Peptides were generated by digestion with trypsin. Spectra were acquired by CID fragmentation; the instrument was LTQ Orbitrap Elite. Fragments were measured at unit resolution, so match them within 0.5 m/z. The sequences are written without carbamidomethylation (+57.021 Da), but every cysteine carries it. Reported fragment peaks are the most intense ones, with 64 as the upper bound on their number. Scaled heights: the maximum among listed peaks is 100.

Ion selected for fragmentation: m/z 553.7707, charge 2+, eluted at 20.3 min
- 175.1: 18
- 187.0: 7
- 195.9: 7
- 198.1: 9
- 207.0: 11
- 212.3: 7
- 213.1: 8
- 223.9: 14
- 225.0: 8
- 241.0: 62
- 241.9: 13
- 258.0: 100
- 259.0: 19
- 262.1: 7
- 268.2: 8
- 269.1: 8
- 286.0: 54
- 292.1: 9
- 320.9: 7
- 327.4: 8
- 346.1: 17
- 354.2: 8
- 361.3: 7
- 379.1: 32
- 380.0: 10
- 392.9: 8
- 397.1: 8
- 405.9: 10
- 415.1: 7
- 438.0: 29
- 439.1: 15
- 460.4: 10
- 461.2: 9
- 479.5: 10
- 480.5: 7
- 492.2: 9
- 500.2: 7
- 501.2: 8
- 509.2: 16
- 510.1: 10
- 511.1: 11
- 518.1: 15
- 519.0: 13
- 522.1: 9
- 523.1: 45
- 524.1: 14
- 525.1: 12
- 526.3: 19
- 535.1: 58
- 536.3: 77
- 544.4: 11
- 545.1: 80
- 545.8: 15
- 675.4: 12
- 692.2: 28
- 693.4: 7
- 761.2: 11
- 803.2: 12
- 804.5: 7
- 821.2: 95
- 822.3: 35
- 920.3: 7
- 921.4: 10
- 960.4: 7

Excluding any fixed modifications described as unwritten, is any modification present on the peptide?
No reportable modification.

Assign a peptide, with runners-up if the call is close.
WVECADAKK
Confidence: almost certain, 99%
Alternative assignments: none close

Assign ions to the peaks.
258.0	a2
286.0	b2
346.1	y3
397.1	b3-H2O
415.1	b3
545.1	prec-H2O²⁺
692.2	y6
693.4	y6 isotope
761.2	b6
803.2	y7-H2O
821.2	y7
822.3	y7 isotope
920.3	y8
960.4	b8

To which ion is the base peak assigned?
m/z 258.0 corresponds to a2, i.e. the first 2 residues (WV), charge 1+, minus CO.

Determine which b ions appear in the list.
b2, b3, b6 and b8.

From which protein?
Peptide chain release factor 3 (prfC, P0A7I6), residues 473 to 481.

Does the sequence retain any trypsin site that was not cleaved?
Number missed: 1, directly after K8.